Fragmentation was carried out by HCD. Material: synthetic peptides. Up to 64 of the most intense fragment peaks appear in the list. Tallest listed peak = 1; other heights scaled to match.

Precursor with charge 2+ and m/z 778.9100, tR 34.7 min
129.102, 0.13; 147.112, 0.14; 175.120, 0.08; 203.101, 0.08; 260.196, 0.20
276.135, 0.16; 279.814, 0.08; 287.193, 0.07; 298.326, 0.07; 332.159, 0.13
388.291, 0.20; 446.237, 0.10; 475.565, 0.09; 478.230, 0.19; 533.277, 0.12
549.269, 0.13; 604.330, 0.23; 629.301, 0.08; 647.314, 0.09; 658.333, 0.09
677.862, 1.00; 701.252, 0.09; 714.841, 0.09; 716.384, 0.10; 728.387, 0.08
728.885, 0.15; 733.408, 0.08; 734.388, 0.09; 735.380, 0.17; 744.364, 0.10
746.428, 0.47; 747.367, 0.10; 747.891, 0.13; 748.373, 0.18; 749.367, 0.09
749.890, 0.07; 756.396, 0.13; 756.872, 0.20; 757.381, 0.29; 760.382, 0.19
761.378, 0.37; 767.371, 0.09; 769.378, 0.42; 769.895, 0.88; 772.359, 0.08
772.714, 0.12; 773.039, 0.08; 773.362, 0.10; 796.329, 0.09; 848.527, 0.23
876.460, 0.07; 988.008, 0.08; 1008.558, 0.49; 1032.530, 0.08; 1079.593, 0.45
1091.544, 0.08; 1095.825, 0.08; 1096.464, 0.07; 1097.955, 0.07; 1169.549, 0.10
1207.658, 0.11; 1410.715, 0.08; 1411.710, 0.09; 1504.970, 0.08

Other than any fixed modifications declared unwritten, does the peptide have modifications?
Yes - carbamidomethylation on C6.

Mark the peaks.
147.11  y1 +K
260.20  y2 +L
388.29  y3 +K
848.53  y7
1008.56  y8 +C(cam)
1079.59  y9 +A
1207.66  y10 +Q
604.33  y10 2+
677.86  y11 2+ +F
728.39  y12 2+ +T
203.10  b2 +TT
478.23  b4 +FQ
549.27  b5 +A
796.33  b7 +C(cam)S
1169.55  b10 +PYL
1410.72  b12 +KL
129.10  y1-H2O
332.16  b3-H2O
769.90  parent-H2O 2+
276.14  internal FQ
1411.71  b12 13C

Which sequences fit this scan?
TTFQAC(cam)SPYLKLK [firm]

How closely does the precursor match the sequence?
Expected m/z 778.9107; deviation -0.9 ppm.